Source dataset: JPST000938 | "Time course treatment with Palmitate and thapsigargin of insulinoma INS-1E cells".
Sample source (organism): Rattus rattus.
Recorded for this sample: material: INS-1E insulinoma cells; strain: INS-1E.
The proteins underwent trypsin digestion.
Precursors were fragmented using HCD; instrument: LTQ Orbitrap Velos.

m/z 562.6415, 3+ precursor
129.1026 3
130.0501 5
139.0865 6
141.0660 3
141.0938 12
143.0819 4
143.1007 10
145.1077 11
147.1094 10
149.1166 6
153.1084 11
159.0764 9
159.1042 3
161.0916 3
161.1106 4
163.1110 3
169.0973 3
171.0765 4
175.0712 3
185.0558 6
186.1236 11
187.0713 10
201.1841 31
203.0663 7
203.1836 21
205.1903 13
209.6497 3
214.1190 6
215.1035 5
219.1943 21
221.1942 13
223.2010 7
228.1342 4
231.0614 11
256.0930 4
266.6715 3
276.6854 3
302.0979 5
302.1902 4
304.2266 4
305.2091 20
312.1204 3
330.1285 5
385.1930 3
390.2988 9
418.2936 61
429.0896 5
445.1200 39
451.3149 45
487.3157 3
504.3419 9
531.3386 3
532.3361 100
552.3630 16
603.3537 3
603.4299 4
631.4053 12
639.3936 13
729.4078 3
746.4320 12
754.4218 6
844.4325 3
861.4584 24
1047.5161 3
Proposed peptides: {"[+304.2054]-LNVDDADSTK[+304.2054]": "99%"}
Chemical formula: C57[13C]14H120N18[15N]2O26
Precursor error: -3.9 ppm
Share of listed intensity explained: 59%
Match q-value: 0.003
Protein match: Secretogranin-3 (Scg3, P47868)
Protein positions: 106-115
Labelled peaks:
* 451.3149 = y1
* 552.3630 = y2
* 276.6854 = y2(2+)
* 639.3936 = y3
* 754.4218 = y4
* 418.2936 = b1
* 532.3361 = b2
* 631.4053 = b3
* 746.4320 = b4
* 861.4584 = b5
* 1047.5161 = b7
* 729.4078 = b4-NH3
* 844.4325 = b5-NH3
* 390.2988 = a1
* 504.3419 = a2
* 159.0764 = int(DA-CO)
* 175.0712 = int(DS-CO)
* 185.0558 = int(DS-H2O)
* 186.1236 = int(NV-CO)
* 187.0713 = int(DA)
* 203.0663 = int(DS)
* 214.1190 = int(NV)
* 215.1035 = int(VD)
* 231.0614 = int(DD)
* 302.0979 = int(DDA)
* 330.1285 = int(VDD)
* 305.2091 = whole tag